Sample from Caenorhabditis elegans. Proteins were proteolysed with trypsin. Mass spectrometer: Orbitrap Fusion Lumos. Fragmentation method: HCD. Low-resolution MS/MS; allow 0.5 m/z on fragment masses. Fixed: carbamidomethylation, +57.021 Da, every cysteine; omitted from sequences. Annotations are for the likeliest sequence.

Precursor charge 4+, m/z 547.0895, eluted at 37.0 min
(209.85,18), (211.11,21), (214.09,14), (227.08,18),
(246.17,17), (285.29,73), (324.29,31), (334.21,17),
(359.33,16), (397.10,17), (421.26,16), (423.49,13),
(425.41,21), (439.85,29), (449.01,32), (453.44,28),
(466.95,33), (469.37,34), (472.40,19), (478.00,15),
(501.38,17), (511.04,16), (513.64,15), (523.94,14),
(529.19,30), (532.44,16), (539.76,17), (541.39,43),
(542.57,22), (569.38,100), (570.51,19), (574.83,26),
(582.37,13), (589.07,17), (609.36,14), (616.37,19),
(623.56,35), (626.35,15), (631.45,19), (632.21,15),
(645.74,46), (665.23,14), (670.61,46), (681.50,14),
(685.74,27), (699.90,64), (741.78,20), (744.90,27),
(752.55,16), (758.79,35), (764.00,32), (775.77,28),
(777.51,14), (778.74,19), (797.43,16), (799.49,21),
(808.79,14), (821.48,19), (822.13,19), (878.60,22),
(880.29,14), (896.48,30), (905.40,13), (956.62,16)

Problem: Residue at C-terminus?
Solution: Lysine (K).

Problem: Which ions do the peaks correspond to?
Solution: y_2 at 246.17 | y_3 at 359.33 | y_4 at 472.40 | y_5 at 569.38 | y_5++ at 285.29 | y_6 at 670.61 | y_7 at 799.49 | y_8 at 896.48 | y_8++ at 449.01 | b_3 at 334.21 | b_5 at 609.36 | b_7 at 821.48 | b_8 at 878.60 | b_10++ at 532.44 | b_11++ at 589.07 | b_12++ at 645.74 | b_14++ at 758.79 | y_5 isotope at 570.51

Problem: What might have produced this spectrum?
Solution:
- LGYFKVLGKGLLPETPLIVK: 99%

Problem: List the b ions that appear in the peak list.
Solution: b3, b5, b7, b8, b10, b11, b12 and b14.